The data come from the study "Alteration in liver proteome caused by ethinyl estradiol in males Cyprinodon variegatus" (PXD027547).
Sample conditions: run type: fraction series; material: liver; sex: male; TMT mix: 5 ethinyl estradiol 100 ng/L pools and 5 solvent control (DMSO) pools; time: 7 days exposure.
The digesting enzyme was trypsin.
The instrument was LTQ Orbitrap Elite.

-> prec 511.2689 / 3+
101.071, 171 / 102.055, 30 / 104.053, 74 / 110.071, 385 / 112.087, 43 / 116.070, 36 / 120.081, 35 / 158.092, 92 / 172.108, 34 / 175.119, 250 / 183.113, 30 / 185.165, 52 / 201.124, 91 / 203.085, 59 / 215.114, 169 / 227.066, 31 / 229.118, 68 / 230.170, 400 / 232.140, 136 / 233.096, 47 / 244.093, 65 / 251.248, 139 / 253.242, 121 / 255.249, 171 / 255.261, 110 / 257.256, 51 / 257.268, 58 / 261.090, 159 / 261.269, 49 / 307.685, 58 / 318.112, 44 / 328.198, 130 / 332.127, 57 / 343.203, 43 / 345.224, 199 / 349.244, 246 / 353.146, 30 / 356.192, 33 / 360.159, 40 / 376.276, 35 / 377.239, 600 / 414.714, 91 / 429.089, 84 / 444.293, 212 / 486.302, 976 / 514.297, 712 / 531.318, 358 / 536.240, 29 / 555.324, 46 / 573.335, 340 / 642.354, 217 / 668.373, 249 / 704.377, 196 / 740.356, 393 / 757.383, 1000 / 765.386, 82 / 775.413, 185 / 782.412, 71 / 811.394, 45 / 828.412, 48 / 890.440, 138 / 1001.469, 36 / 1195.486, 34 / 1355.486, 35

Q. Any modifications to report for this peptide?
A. Yes, a TMT 6/10/11-plex tag on the N-terminus.

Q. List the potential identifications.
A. (+229.16)-FHQDAMEVLGR
Chance of being right: 99%
Close rivals: none

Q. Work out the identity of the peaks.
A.
b4: 757.383
a2: 486.302
b2: 514.297
b1: 377.239
whole tag: 230.170
b4-NH3: 740.356
immonium H: 110.071
y5: 573.335
y1: 175.119
a1: 349.244
b3: 642.354
y4: 444.293
y3: 345.224
y6: 704.377
y7: 775.413
immonium Q: 101.071
y2-NH3: 215.114
int ME: 261.090
y8: 890.440
y2: 232.140
y3-NH3: 328.198
y1-NH3: 158.092
int EV-CO: 201.124
b5 2+: 414.714
immonium M: 104.053
int EV: 229.118
int QD: 244.093
int AM: 203.085
int AME: 332.127
b5: 828.412
int ME-CO: 233.096
y5-H2O: 555.324
b5-NH3: 811.394
int DAM: 318.112
immonium R-NH3: 112.087
int MEV: 360.159
y9-NH3: 1001.469
immonium F: 120.081
immonium E: 102.055
b7-NH3 2+: 536.240